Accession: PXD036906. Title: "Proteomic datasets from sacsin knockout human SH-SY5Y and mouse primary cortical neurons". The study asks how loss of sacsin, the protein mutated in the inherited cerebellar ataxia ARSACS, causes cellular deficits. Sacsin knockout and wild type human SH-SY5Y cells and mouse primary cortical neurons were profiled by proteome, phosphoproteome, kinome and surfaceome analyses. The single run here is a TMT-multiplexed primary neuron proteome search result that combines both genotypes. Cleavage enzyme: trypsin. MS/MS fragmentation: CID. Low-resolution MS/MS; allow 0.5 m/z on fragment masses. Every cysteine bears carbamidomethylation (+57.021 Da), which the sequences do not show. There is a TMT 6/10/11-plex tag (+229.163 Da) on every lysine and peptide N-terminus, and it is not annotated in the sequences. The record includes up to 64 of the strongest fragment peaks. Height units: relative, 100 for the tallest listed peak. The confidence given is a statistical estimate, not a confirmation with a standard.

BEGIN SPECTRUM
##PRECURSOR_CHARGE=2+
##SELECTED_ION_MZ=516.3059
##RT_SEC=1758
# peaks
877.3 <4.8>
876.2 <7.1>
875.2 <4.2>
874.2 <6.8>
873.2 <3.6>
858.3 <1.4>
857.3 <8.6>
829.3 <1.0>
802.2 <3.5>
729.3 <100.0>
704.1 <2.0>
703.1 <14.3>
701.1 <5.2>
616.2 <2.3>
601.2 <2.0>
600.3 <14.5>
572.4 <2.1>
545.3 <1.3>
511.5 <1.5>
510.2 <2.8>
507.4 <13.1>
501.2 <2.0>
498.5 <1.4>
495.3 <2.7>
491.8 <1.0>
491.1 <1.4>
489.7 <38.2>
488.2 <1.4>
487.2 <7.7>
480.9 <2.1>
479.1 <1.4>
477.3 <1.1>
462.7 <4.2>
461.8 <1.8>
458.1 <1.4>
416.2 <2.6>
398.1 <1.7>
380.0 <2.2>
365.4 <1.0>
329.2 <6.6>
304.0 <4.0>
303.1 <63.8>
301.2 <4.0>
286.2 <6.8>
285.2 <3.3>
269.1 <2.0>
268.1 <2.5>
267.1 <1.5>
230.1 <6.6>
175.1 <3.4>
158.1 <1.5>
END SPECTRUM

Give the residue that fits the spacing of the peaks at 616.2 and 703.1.
It works out to 86.9, which fits serine (S) (residue mass 87.0).

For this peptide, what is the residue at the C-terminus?
Arginine, i.e. R.

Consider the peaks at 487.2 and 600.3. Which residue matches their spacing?
Observed 113.1, residue mass 113.1, matched to leucine or isoleucine (L/I).

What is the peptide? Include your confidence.
VSALEQR (prob. 99%)

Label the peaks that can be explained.
175.1 = y1; 301.2 = a1; 303.1 = y2; 329.2 = b1; 416.2 = b2; 487.2 = b3; 488.2 = b3 M+1; 507.4 = p-H2O²⁺; 572.4 = a4; 600.3 = b4; 601.2 = b4 M+1; 616.2 = y5; 703.1 = y6; 704.1 = y6 M+1; 729.3 = b5; 857.3 = b6; 858.3 = b6 M+1